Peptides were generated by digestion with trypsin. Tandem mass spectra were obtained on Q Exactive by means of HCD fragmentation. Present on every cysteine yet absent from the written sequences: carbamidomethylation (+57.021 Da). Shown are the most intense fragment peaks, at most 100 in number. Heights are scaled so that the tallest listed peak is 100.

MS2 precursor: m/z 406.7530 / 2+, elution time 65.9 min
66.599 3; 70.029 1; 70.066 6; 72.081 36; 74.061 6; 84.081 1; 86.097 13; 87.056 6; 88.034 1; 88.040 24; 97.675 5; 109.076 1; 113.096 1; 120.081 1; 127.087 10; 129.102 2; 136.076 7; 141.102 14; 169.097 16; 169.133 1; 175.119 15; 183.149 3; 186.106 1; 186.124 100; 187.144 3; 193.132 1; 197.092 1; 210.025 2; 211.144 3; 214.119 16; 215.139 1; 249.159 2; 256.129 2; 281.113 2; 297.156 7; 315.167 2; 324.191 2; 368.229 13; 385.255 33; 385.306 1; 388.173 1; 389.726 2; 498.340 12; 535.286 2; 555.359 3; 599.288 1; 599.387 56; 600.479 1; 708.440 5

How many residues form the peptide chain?
7 residues in total.

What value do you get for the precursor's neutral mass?
811.491 Da, obtained as 2 × (m/z − 1.00728).

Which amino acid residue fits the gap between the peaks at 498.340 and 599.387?
That is a gap of 101.047, so it matches threonine (T) (residue mass 101.048).

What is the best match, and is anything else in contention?
NVTIPIR
P(correct): 98%
Competing matches: none found

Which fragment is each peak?
175.119 -> y1 +R; 385.255 -> y3 +PI; 498.340 -> y4 +I; 599.387 -> y5 +T; 214.119 -> b2 +NV; 315.167 -> b3 +T; 368.229 -> y3-17; 197.092 -> b2-17; 297.156 -> b3-18; 87.056 -> a1; 186.124 -> a2; 183.149 -> int(IP-28); 187.144 -> int(TI-28); 211.144 -> int(IP); 215.139 -> int(TI); 70.066 -> immonium P; 72.081 -> immonium V; 74.061 -> immonium T; 86.097 -> immonium L/I

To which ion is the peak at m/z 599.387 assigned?
The ion at m/z 599.387 is y5, corresponding to the last 5 residues (TIPIR), charge 1+.

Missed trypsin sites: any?
None present.

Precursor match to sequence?
That is an error of -0.2 ppm, since the calculated m/z is 406.7531.

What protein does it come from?
tRNA/rRNA methyltransferase SpoU type domain-containing protein (LtaPh_3529100, A0A640KZ34, Leishmania tarentolae), residues 155 to 161.